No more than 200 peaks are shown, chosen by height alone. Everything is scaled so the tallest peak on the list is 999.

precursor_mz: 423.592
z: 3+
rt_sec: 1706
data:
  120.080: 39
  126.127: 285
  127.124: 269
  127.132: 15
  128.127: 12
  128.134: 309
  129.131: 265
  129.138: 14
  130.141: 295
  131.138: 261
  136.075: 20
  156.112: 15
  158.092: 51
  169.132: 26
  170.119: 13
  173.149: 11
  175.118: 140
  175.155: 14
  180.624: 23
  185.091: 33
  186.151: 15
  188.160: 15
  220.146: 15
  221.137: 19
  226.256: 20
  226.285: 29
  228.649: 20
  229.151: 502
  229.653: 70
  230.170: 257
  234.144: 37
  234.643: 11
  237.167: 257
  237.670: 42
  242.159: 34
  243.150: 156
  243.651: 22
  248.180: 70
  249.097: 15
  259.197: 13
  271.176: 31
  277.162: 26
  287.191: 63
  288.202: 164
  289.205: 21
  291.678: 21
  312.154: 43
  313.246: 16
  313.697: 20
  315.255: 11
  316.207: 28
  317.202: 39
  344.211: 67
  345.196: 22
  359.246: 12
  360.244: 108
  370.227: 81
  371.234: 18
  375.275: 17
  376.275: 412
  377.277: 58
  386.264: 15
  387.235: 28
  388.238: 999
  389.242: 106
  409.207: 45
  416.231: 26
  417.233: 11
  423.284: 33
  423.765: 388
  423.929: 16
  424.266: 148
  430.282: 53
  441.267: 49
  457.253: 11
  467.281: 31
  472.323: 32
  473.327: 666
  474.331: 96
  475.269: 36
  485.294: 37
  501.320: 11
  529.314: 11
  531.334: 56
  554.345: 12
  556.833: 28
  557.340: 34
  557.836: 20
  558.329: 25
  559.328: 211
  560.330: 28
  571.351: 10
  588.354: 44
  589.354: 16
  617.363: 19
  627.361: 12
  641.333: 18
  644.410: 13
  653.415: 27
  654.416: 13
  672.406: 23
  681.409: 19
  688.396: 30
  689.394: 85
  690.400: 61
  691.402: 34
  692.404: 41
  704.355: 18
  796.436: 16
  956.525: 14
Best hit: (+229.16)-GTPPVDPK(+229.16)
Chance of being right: 0.99
Formula: C52[13C]8H99N11[15N]2O16
Calculated monoisotopic mass: 1267.7542 Da
Bonds covered: 7 of 7
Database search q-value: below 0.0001
From protein: Protein PRRC2A (PRRC2A, P48634)
Position in protein: 781-788
Organism: Homo sapiens
Precursor neutral mass: 1267.754 Da
Order not fixed by the main ion series: none
Identified fragments: 126.127: reporter ion; 127.124: reporter ion; 127.132: reporter ion; 128.127: reporter ion; 128.134: reporter ion; 129.131: reporter ion; 129.138: reporter ion; 130.141: reporter ion; 131.138: reporter ion; 230.170: whole tag; 237.167: y2++; 237.670: y2++ isotope; 259.197: a1; 287.191: b1; 312.154: int PVD; 344.211: y4++; 359.246: y1-NH3; 360.244: a2; 370.227: b2-H2O; 371.234: b2-H2O isotope; 376.275: y1; 377.277: y1 isotope; 388.238: b2; 389.242: b2 isotope; 409.207: int PPVD; 441.267: y6++; 467.281: b3-H2O; 473.327: y2; 474.331: y2 isotope; 485.294: b3; 588.354: y3; 589.354: y3 isotope; 653.415: a5; 654.416: a5 isotope; 681.409: b5; 796.436: b6

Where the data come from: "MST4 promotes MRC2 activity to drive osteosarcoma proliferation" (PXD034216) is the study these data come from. The sample originates from Homo sapiens. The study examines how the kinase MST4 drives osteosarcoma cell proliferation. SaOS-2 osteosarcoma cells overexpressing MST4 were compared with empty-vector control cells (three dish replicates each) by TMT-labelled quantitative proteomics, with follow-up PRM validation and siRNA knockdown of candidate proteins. Digest: trypsin. Instrument: Orbitrap Fusion (fragmentation by HCD).